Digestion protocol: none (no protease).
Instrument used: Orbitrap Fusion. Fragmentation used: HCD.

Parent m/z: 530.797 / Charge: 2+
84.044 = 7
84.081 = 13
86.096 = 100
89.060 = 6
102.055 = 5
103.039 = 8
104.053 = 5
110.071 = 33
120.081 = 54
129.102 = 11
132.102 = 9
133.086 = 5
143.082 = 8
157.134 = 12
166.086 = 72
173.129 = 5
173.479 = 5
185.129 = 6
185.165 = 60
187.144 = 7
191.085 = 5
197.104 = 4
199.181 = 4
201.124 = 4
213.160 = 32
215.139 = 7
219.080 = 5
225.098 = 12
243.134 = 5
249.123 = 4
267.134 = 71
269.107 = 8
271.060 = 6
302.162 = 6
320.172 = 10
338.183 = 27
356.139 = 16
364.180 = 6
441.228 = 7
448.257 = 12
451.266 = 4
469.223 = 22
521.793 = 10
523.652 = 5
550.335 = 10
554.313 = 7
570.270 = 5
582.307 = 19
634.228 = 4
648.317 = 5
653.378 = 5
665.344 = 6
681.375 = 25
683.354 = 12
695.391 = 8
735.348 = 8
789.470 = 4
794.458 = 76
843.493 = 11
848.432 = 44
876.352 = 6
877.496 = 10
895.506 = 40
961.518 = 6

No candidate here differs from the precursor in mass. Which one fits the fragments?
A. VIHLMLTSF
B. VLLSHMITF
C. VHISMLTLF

Candidate B. b and y ions with a match: 6 for A, 12 for B and 5 for C.

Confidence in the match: 0.99
Fragment ions: imm(L/I) (86.096); imm(M) (104.053); imm(H) (110.071); imm(F) (120.081); y1 (166.086); internal-LS-28 (173.129); a2 (185.165); internal-IT-28 (187.144); internal-SH-28 (197.104); internal-LS (201.124); b2 (213.160); internal-IT (215.139); internal-SH (225.098); y2-18 (249.123); y2 (267.134); internal-HM (269.107); internal-LSH-18 (320.172); internal-LSH (338.183); internal-SHM (356.139); b8^2 (448.257); internal-LLSH (451.266); internal-LSHM (469.223); parent-18^2 (521.793); b5 (550.335); y5 (648.317); a6 (653.378); b6 (681.375); y6 (735.348); b7 (794.458); y7 (848.432); b8-18 (877.496); b8 (895.506); y8 (961.518)